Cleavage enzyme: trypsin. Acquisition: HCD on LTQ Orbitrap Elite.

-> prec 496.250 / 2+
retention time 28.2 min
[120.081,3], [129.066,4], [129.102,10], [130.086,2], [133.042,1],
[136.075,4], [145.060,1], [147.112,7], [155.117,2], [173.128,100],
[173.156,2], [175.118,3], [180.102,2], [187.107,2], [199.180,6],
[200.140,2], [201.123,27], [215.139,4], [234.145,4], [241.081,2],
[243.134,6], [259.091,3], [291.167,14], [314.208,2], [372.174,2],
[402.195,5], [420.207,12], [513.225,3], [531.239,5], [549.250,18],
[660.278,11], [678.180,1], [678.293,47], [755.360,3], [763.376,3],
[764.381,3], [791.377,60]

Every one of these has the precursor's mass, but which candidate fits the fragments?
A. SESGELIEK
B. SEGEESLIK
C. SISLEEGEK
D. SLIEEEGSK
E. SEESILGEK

It's D: SLIEEEGSK. Matching the b and y ions to the spectrum gives 1 for A, 1 for B, 3 for C, 9 for D and 1 for E.

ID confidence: 99%
Fragment annotation: y1-H2O (129.102), y1-NH3 (130.086), internal-GS (145.060), y1 (147.112), a2 (173.128), b2 (201.123), internal-IE-CO (215.139), y2 (234.145), internal-EE-H2O (241.081), internal-IE (243.134), internal-EE (259.091), y3 (291.167), b3 (314.208), internal-IEE (372.174), y4-H2O (402.195), y4 (420.207), y5-H2O (531.239), y5 (549.250), y6-H2O (660.278), y6 (678.293), y7 (791.377)